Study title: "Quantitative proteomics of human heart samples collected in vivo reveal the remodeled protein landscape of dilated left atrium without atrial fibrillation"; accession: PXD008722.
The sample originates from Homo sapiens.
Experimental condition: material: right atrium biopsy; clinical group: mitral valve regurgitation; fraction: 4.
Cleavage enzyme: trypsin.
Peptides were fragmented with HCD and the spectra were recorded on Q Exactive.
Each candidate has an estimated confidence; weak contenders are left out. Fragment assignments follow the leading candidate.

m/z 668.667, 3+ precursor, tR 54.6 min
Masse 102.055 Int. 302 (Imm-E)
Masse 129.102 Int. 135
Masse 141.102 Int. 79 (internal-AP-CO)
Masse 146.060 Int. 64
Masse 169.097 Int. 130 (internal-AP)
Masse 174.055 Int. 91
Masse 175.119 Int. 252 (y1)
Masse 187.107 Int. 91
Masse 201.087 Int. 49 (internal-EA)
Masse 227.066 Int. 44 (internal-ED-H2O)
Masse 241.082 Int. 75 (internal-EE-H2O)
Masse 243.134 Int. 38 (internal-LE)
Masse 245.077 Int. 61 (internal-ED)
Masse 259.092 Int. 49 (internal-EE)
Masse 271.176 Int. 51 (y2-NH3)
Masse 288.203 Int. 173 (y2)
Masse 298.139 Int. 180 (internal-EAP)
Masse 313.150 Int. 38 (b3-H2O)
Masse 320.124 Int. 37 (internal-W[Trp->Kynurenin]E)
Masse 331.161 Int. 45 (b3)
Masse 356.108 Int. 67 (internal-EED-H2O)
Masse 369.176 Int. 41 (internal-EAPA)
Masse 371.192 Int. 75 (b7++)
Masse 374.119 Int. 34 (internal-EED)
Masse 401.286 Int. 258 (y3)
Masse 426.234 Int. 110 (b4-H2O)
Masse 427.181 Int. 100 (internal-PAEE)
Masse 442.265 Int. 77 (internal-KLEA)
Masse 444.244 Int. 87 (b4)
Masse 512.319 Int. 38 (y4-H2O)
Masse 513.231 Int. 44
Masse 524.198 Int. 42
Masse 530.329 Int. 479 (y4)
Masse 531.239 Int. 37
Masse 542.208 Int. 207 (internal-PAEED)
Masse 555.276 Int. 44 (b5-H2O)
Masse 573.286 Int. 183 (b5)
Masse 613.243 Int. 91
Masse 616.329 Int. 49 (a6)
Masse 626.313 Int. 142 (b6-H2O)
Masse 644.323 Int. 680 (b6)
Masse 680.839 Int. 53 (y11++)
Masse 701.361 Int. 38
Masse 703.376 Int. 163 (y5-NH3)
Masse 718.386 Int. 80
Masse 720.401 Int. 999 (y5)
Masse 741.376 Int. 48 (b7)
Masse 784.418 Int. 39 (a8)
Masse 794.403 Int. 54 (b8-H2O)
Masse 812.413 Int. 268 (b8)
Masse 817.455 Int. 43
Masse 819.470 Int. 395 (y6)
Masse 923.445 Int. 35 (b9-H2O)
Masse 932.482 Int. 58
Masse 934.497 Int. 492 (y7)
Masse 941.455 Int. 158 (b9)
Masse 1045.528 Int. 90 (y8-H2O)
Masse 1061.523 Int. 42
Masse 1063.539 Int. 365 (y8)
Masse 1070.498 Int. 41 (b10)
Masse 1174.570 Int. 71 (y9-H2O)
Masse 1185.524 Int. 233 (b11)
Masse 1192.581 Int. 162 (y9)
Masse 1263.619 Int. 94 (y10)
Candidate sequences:
* DSKLEAPAEEDVW[Trp->Kynurenin]EILR	highly likely
Matched intensity: 90%
Cleavages seen: 14 of 16
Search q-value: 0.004
Protein match: Myosin-binding protein C, cardiac-type (MYBPC3, Q14896)
Protein positions: 310-326
Precursor neutral mass: 2002.979 Da